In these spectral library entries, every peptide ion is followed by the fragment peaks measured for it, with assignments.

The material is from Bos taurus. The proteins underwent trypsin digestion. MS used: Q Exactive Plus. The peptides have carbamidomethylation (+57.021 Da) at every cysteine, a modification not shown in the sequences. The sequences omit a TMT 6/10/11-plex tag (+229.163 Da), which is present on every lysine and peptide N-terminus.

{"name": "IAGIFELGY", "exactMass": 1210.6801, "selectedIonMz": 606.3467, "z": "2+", "mz_values": [110.0713, 120.0808, 123.3302, 136.0750, 157.4426, 165.0549, 182.0806, 230.1694, 239.1013, 248.1790, 278.0962, 343.2532, 471.3094, 513.2343, 551.3298, 584.3923, 586.8509, 627.7094, 731.4623, 753.5986, 860.5060, 996.7844], "intensity_values": [264, 999, 291, 799, 279, 293, 425, 974, 472, 355, 257, 301, 639, 266, 538, 572, 736, 307, 639, 296, 546, 354], "label": ["", "imm(F)", "", "imm(Y)", "", "", "y1", "intact tag", "y2", "", "", "b1", "b3", "", "", "b4", "", "", "b5", "", "b6", ""]}
Posterior probability: 99%

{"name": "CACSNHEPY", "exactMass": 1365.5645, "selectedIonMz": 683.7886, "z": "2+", "mz_values": [110.0714, 115.0870, 149.0443, 158.0917, 167.0549, 175.1184, 175.4027, 182.0807, 188.1601, 221.0840, 225.0419, 230.1697, 239.0939, 258.7785, 265.6832, 279.1327, 285.0088, 296.0730, 299.0606, 331.2161, 341.0168, 355.0692, 359.0276, 359.2121, 376.2772, 383.7930, 390.1980, 418.9941, 419.2067, 420.8648, 429.0871, 457.6942, 461.2372, 466.2067, 470.5136, 471.6869, 479.6928, 480.2057, 530.7219, 536.2156, 544.7241, 551.2141, 593.2714, 617.2896, 621.2650, 622.2897, 650.2769, 708.2928, 708.7635, 716.3346, 794.3459, 821.3469, 822.3383, 867.5298, 931.3922, 932.7886, 959.4000, 1036.4624, 1053.8175, 1088.4377, 1104.4657, 1208.4860, 1210.4930, 1211.5287], "intensity_values": [986, 45, 84, 49, 176, 195, 41, 82, 41, 71, 243, 388, 311, 45, 43, 317, 148, 44, 198, 84, 131, 252, 999, 73, 58, 41, 88, 107, 46, 39, 175, 191, 59, 297, 39, 44, 46, 232, 76, 56, 104, 118, 45, 50, 108, 47, 106, 110, 50, 74, 128, 50, 473, 47, 59, 41, 61, 47, 48, 50, 54, 59, 58, 67], "label": ["imm(H)", "", "", "", "", "", "", "y1", "", "", "", "intact tag", "", "", "", "y2", "", "", "", "", "", "", "", "", "", "", "b1", "", "", "", "", "", "b2", "", "", "b6-NH3(2+)", "", "b6(2+)", "", "b7-NH3(2+)", "b7(2+)", "", "a3", "", "b3", "", "", "b4", "", "", "a5", "", "b5", "", "", "", "b6", "", "", "b7", "", "", "", ""]}
Posterior probability: 99%